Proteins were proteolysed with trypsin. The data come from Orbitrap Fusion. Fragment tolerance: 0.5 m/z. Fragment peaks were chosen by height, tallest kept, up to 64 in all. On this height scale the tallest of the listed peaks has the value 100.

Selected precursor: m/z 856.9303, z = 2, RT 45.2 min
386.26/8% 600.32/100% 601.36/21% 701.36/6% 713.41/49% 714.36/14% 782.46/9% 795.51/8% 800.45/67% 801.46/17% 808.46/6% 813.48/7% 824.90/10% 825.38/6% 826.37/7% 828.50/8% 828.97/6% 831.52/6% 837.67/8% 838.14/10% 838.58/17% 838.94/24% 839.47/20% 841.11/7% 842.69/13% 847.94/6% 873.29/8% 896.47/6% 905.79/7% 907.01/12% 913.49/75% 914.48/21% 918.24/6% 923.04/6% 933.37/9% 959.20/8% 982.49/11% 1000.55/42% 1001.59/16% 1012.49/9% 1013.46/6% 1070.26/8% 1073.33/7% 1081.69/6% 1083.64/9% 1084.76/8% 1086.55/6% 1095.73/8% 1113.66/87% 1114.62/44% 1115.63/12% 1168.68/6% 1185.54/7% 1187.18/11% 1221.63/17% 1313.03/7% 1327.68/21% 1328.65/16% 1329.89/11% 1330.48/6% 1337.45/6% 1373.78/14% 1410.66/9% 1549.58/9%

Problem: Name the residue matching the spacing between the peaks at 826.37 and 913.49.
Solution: A difference of 87.12 is observed; it matches serine (S), residue mass 87.03.

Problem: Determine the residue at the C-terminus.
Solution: Phenylalanine, i.e. F.

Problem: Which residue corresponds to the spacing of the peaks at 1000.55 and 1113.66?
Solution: Measured gap 113.11 versus residue mass 113.08: a match to leucine or isoleucine (L/I).

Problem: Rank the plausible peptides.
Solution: {"ADGAAPFAVSLLPYSSF": "99%"}

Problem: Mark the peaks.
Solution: b_5 = 386.26; y_5 = 600.32; y_5 isotope = 601.36; b_8 = 701.36; y_6 = 713.41; y_6 isotope = 714.36; b_9-H2O = 782.46; b_9 = 800.45; b_9 isotope = 801.46; y_7-H2O = 808.46; y_7 = 826.37; prec-H2O 2+ = 847.94; y_8 = 913.49; y_8 isotope = 914.48; b_11-H2O = 982.49; b_11 = 1000.55; b_11 isotope = 1001.59; y_9 = 1012.49; y_9 isotope = 1013.46; y_10 = 1083.64; y_10 isotope = 1084.76; b_12-H2O = 1095.73; b_12 = 1113.66; b_12 isotope = 1114.62; y_12 = 1327.68; y_12 isotope = 1328.65; b_14 = 1373.78

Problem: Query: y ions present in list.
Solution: y5, y6, y7, y8, y9, y10 and y12.

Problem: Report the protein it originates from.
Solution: Beta-galactosidase (Blon_2334, B7GNN6, Bifidobacterium longum), residues 948 to 964.

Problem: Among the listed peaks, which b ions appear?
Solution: b5, b8, b9, b11, b12 and b14.

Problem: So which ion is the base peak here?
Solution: At m/z 600.32 the ion is y_5, which denotes the last 5 residues (PYSSF), charge 1+.